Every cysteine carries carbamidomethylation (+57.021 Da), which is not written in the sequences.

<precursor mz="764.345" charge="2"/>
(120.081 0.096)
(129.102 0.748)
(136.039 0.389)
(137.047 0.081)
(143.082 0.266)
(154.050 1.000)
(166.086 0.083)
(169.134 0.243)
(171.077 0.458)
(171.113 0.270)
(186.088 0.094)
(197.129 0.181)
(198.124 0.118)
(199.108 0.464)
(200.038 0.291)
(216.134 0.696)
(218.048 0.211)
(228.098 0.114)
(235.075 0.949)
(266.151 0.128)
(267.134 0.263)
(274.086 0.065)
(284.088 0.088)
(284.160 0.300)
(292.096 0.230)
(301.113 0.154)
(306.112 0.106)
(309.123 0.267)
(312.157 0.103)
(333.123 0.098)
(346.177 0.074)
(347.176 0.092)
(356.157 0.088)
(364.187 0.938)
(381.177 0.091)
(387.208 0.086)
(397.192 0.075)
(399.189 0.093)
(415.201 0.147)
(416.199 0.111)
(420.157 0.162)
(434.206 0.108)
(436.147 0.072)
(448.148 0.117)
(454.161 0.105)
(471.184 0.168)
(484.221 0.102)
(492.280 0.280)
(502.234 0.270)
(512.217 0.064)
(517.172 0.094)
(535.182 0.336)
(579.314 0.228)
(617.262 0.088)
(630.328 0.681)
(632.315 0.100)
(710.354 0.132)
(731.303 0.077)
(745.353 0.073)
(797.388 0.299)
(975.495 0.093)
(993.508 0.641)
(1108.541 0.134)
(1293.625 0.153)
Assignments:
  120.08 immonium F
  166.09 y1
  171.08 b2-CH4SO
  228.10 b3-CH4SO
  235.08 b2
  266.15 internal-PVS-H2O
  267.13 y2
  274.09 b3-H2O
  284.16 internal-PVS
  292.10 b3
  301.11 internal-GQD
  306.11 internal-SMS
  312.16 internal-DPV
  333.12 internal-M[+15.9949]GQ
  346.18 y3-H2O
  347.18 internal-MSK
  356.16 b4-CH4SO
  364.19 y3
  399.19 internal-DPVS
  415.20 internal-PVSM
  420.16 b4
  434.21 internal-SMSK
  448.15 internal-M[+15.9949]GQD
  471.18 b5-CH4SO
  492.28 y4
  502.23 internal-PVSMS
  517.17 b5-H2O
  535.18 b5
  579.31 y5
  630.33 internal-PVSMSK
  710.35 y6
  731.30 b7
  797.39 y7
  975.50 y9-H2O
  993.51 y9
  1108.54 y10
  1293.63 y12
Best candidate: SM[+15.9949]GQDPVSMSKPTF (confidence 0.99)
Calculated monoisotopic mass: 1526.6745 Da
Share of listed intensity explained: 57%
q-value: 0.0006
Neutral mass: 1526.675 Da

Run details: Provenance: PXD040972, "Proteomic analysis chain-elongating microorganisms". The digest was prepared with trypsin. Spectra were acquired by HCD fragmentation; the instrument was Q Exactive.